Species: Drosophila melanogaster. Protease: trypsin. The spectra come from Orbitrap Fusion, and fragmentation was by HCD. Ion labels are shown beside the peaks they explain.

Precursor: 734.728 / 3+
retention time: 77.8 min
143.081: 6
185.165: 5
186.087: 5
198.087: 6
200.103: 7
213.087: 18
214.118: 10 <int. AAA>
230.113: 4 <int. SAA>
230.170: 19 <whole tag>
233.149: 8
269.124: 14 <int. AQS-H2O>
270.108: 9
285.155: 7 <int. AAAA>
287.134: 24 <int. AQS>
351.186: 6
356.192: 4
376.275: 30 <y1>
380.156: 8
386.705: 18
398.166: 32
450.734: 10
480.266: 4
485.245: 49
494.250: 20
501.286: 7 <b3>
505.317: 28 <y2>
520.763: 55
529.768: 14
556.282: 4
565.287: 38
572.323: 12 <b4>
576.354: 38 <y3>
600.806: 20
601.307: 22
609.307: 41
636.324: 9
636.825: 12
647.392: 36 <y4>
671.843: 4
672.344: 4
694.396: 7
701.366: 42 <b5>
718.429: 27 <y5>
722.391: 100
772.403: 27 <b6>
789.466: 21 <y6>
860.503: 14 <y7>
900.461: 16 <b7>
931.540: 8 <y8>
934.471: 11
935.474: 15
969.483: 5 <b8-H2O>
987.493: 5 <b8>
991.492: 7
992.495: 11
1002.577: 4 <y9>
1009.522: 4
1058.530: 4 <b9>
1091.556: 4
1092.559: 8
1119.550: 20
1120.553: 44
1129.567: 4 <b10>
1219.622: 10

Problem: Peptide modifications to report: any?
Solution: Yes, the peptide carries a TMT 6/10/11-plex tag on the N-terminus and a TMT 6/10/11-plex tag on K20.

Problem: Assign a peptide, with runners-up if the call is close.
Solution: [+229.1629]-AAEAEAQSAAAAAAAAAAEK[+229.1629]
Match confidence: 99%

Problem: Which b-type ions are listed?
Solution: b3, b4, b5, b6, b7, b8, b9 and b10.

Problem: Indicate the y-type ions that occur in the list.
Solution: y1, y2, y3, y4, y5, y6, y7, y8 and y9.

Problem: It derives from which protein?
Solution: Eukaryotic translation initiation factor 5B (eIF5B, Q9NJH7), residues 430 to 449 (shared; other genes: 1).